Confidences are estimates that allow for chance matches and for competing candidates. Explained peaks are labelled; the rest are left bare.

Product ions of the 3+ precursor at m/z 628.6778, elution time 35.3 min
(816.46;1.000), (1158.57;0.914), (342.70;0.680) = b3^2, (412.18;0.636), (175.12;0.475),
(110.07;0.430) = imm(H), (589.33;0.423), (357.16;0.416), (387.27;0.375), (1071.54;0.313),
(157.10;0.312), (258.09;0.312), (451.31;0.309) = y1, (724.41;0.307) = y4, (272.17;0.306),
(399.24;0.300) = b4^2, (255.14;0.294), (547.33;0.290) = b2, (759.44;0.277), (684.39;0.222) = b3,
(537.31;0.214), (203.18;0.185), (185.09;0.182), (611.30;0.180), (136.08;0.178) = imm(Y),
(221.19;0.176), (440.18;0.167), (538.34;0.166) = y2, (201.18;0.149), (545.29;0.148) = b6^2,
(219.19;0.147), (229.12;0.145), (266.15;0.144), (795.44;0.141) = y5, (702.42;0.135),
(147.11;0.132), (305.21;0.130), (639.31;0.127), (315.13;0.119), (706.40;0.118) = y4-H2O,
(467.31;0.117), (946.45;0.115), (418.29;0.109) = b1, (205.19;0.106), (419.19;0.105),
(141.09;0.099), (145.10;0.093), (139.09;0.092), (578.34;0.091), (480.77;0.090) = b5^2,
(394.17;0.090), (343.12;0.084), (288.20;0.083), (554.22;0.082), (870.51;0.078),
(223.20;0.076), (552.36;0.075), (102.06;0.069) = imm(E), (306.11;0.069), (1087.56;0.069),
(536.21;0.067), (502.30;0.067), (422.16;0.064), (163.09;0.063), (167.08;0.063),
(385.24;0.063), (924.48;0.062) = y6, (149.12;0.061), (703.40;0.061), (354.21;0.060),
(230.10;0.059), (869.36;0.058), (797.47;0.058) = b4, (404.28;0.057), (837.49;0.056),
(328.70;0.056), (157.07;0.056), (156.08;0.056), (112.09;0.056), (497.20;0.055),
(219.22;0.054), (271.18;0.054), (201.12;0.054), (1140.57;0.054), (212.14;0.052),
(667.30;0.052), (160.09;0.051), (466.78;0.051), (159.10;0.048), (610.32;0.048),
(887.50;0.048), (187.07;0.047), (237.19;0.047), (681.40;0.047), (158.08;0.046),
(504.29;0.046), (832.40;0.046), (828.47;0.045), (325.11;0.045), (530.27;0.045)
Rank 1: [+304.2054]-LEHLYEAGESK[+304.2054] [0.99]
PTMs: an iTRAQ 8-plex tag on the N-terminus and an iTRAQ 8-plex tag on K11
Formula: C70[13C]14H134N20[15N]2O26
Calculated mass: 1883.0250 Da
Precursor mass error: -7.1 ppm
Cleavages seen: 9 of 10
Observed mass: 1883.012 Da

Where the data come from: Sample source (organism): Penaeus vannamei. Sample details: material: hepatopancreas; treatment: white spot syndrome virus infection; time: 12 h post infection. Digestion enzyme: trypsin. The experiment used Q Exactive HF as its mass spectrometer.